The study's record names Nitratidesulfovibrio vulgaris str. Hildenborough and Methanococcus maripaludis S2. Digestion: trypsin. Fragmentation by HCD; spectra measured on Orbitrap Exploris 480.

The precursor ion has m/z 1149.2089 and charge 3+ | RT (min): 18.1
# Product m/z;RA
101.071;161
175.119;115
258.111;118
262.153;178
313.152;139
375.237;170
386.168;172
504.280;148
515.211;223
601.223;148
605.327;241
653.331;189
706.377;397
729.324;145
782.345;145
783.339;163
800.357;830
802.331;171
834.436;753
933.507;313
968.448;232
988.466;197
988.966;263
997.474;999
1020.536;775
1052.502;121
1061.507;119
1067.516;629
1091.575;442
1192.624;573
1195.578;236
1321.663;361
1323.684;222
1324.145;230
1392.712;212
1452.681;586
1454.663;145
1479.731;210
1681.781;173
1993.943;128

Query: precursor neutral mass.
3444.605 Da, from (m/z − 1.00728) × 3.

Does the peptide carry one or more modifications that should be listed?
The answer is no.

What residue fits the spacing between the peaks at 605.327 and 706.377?
For a gap of 101.050, the match is threonine (T), with residue mass 101.048.

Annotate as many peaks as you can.
175.119 (y1); 262.153 (y2); 375.237 (y3); 504.280 (y4); 605.327 (y5); 706.377 (y6); 834.436 (y7); 933.507 (y8); 1020.536 (y9); 1091.575 (y10); 1192.624 (y11); 1321.663 (y12); 1392.712 (y13); 1479.731 (y14); 1681.781 (y16); 1993.943 (y19); 997.474 (y19²⁺); 1061.507 (y20²⁺); 601.223 (b5); 729.324 (b6); 800.357 (b7); 968.448 (b9); 1067.516 (b10); 1195.578 (b11); 1452.681 (b13); 988.466 (y19-H2O²⁺); 988.966 (y19-NH3²⁺); 1052.502 (y20-H2O²⁺); 782.345 (b7-H2O); 258.111 (internal EQ); 313.152 (internal QPS); 386.168 (internal QEQ); 515.211 (internal PSQSD); 653.331 (internal PAVQEQ); 101.071 (imm Q)

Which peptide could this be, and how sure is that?
NEQNDKAPAVQEQPSQSDSAETASVQTTELSR (0.99)

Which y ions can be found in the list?
y1, y2, y3, y4, y5, y6, y7, y8, y9, y10, y11, y12, y13, y14, y16, y19 and y20.

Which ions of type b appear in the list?
b5, b6, b7, b9, b10, b11 and b13.